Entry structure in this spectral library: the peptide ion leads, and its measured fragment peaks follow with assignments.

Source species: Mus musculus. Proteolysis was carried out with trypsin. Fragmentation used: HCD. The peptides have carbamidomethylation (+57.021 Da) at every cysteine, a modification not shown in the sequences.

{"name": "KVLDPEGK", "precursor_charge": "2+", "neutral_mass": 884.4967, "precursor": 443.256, "mz": [101.108,110.072,129.102,130.065,130.086,132.081,135.122,136.062,147.113,155.093,158.060,159.092,175.119,183.149,186.124,199.108,204.134,211.144,213.087,227.103,284.124,285.087,305.567,315.166,394.210,406.287,412.219,425.215,430.230,434.743,439.255,456.282,513.293,545.256,578.336,619.342,658.340,679.381,747.401,757.410], "intensity": [6,28,100,9,6,4,13,5,7,4,9,12,9,19,7,6,40,6,4,12,5,7,5,4,4,9,8,5,100,6,7,14,5,9,6,9,30,7,5,22], "label": ["a1","","y1-H2O","","y1-NH3","","","","y1","","","","","","y2-H2O","internal PE-CO","y2","b2-NH3","internal DP","internal PE","internal PEG","","","y3-H2O","","","y4-H2O","","y4","p-NH3²⁺","b4-NH3","b4","","y5","","","y6","","","y7"]}
Probability: 99%

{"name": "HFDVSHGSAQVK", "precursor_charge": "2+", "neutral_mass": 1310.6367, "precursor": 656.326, "mz": [110.072,127.087,129.102,141.066,147.113,155.081,159.076,175.119,187.071,213.492,242.113,246.181,257.139,285.134,305.567,400.161,434.183,469.709,478.222,519.740,533.738,536.283,563.778,587.794,588.297,589.330,592.285,647.315,675.339,726.386,778.406,813.419,859.424,890.431,890.934,912.486,916.447,1027.516,1029.497,1174.576], "intensity": [100,12,20,19,20,15,21,25,12,15,11,12,45,46,23,14,11,15,13,12,42,11,46,11,12,21,12,16,11,11,10,16,12,12,14,13,14,29,36,16], "label": ["imm(H)","","y1-H2O","internal SA-H2O","y1","","internal SA","","","","","y2","a2","b2","","b3","","b9²⁺","","","b10²⁺","","","y11²⁺","y11²⁺ 13C","y6","","p-H2O²⁺","","y7","","y8","","","","y9","","y10","","y11"]}
Probability: 99%

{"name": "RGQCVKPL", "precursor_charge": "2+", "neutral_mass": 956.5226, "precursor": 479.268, "mz": [101.072,110.072,112.051,116.017,116.071,129.102,135.123,136.062,136.076,141.102,150.078,152.057,157.108,159.092,169.097,173.092,175.119,183.149,229.155,235.107,305.563,337.186,342.189,343.185,357.249,359.215,399.725,413.721,422.726,466.780,502.219,556.267,573.293,601.288,618.314,685.362,712.356,729.383,741.389,932.550], "intensity": [2,9,3,3,4,40,7,4,2,10,4,4,2,2,8,2,3,4,100,2,2,2,2,7,3,2,2,13,4,4,11,3,20,19,21,5,11,70,2,2], "label": ["imm(Q)","","","","","","","","","","","","","","","","","","y2","","","","b3","","y3","","","b7²⁺","","","b4","","a5","b5","","","b6-NH3","b6","",""]}
Probability: 98%

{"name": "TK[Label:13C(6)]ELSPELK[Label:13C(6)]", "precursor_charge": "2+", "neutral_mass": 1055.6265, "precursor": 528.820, "mz": [101.071,110.072,116.983,120.081,129.066,129.102,135.122,136.076,136.106,153.133,173.092,173.128,175.119,186.087,218.159,223.155,227.102,235.119,236.170,243.108,252.201,266.217,274.187,288.203,297.119,340.186,365.212,389.213,478.296,492.312,502.297,579.344,630.357,687.378,692.430,768.362,803.459,810.430,821.470,929.479], "intensity": [10,15,6,4,7,15,100,8,8,16,8,9,15,6,6,4,9,8,13,4,6,16,23,23,4,5,8,7,7,18,6,12,4,20,10,10,6,5,27,5], "label": ["","","","","","","y1-H2O","","y1-NH3","y1","","","","","b2-H2O","","","","b2","","","y2","","","","internal PEL","b3","","b4","y4","","y5","","","y6","","y7-H2O","","y7",""]}
Probability: 99%